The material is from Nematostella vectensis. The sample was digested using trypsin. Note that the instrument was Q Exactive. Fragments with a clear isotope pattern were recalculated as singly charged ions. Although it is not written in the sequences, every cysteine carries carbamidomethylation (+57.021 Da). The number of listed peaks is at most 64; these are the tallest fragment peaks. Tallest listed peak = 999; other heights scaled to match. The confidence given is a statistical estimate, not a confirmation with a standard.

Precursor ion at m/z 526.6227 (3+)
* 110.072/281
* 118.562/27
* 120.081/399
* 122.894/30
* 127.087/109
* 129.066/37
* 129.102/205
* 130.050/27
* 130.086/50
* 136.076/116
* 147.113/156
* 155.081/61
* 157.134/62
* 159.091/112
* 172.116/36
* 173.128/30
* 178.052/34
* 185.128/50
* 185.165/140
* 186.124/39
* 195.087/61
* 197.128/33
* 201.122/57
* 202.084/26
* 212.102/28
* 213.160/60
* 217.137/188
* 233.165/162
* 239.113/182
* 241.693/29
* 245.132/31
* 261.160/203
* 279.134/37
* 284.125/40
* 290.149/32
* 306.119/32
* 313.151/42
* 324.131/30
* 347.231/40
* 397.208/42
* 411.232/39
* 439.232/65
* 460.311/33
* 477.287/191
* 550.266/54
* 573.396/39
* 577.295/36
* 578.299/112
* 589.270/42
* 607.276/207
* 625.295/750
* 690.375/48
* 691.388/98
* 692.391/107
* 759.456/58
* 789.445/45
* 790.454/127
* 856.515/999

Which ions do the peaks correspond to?
ion	m/z
immonium H	110.07
int(GP-28)	127.09
y1-18	129.10
y1-17	130.09
y1	147.11
int(GP)	155.08
int(SL-28)	173.13
int(SL)	201.12
b2	239.11
int(EGP)	284.13
b6(2+)	313.15
y3	347.23
int(LEGP)	397.21
b4	439.23
y4	460.31
y9(2+)	477.29
b5-18	550.27
y5	573.40
b6-18	607.28
b6	625.30
y7	759.46
y8	856.52

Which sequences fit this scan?
HTSLEGPPGEILTVK, confident